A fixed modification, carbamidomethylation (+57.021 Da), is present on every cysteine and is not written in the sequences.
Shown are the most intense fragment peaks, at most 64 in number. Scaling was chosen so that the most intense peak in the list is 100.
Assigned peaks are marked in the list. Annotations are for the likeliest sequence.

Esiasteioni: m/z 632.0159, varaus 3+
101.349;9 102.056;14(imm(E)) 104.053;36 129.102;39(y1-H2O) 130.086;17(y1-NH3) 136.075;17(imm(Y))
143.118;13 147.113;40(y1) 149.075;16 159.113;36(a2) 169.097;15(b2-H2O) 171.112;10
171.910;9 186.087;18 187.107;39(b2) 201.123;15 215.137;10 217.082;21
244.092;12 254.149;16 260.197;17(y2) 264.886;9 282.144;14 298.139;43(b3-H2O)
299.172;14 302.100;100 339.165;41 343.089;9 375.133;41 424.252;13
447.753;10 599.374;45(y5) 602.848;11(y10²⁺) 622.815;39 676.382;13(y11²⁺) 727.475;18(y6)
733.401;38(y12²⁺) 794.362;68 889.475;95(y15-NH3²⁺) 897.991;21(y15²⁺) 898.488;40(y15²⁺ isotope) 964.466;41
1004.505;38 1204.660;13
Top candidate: VSELNFSYNIKPEIIK
Assignment confidence: firm
Close rivals: none in contention
Mods: none | Theoretical neutral mass: 1893.0248 Da | Precursor error: +0.6 ppm | Bond coverage: 9 of 15 | Protein: SIS domain-containing protein (BSQ49_01205, A0A3Q8CAY7)

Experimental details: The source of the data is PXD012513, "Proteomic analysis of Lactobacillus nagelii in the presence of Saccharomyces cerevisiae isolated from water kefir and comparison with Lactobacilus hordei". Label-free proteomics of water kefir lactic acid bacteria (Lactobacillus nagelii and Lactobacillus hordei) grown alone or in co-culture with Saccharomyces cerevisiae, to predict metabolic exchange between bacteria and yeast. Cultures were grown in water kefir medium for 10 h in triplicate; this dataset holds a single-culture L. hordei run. Recorded for this sample: organism: Liquorilactobacillus hordei; strain: TMW 1.1822; material: whole culture cells; treatment: none (single culture); time: 10 hour; medium: water kefir medium. Digestion of the proteins employed trypsin. Measured on Q Exactive HF (HCD).